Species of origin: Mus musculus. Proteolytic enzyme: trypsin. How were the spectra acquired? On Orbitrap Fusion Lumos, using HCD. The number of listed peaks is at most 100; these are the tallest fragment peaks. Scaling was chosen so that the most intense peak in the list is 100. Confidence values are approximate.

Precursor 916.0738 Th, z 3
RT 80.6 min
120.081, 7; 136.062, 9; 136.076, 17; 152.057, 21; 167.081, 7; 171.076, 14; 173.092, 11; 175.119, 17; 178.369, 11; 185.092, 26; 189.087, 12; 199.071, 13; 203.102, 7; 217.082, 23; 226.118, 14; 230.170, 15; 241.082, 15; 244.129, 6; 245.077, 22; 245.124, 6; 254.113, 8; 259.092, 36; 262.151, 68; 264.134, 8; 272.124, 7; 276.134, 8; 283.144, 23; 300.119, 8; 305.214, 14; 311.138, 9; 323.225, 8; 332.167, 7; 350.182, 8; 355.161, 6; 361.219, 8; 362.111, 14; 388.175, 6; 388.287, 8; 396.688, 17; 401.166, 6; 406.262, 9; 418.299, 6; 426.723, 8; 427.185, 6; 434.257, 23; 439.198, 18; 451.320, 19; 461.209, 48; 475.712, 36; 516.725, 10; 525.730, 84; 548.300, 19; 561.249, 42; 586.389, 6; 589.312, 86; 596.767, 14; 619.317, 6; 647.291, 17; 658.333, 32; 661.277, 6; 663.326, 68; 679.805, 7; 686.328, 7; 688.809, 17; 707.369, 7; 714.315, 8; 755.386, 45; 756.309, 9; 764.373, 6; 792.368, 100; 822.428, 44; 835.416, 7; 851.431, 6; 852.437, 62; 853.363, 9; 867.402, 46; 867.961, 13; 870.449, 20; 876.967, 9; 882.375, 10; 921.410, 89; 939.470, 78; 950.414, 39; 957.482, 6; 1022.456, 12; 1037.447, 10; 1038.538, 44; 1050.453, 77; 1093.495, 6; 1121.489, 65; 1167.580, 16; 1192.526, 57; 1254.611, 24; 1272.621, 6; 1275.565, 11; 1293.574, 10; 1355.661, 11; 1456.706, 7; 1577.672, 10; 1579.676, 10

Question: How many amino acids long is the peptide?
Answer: Residue count: 22.

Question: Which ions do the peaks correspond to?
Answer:
y1: 175.12
y2: 262.15
y3: 361.22
y5: 589.31
y6: 756.31
y7: 853.36
y7^2+: 427.19
y8: 950.41
y8^2+: 475.71
y9: 1037.45
b1: 434.26
b2: 548.30
b3: 663.33
b4: 792.37
b5: 921.41
b6: 1050.45
b7: 1121.49
b8: 1192.53
b9: 1293.57
y2-NH3: 245.12
y6-H3PO4: 658.33
y7-H3PO4: 755.39
y8-H3PO4: 852.44
y8-H3PO4^2+: 426.72
y9-H3PO4: 939.47
y10-H3PO4: 1038.54
y11-H3PO4: 1167.58
y12-H3PO4: 1254.61
y13-H3PO4: 1355.66
y14-H3PO4: 1456.71
y15-H3PO4^2+: 764.37
b9-H2O: 1275.57
a1: 406.26
a6: 1022.46
a7: 1093.50
int. SP-H2O: 167.08
int. TS-H2O: 171.08
int. AT: 173.09
int. SP: 185.09
int. TS: 189.09
int. SE-H2O: 199.07
int. TT: 203.10
int. SE: 217.08
int. AAT-H2O: 226.12
int. EE-H2O: 241.08
int. AAT: 244.13
int. DE: 245.08
int. EAA-H2O: 254.11
int. EE: 259.09
int. EAA: 272.12
int. PPS[Phospho]: 362.11
int. EEAA: 401.17
intact tag: 305.21

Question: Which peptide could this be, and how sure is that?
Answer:
- [TMTpro]-ENDEEEAATTSEVSPPS[Phospho]PMVSR: firm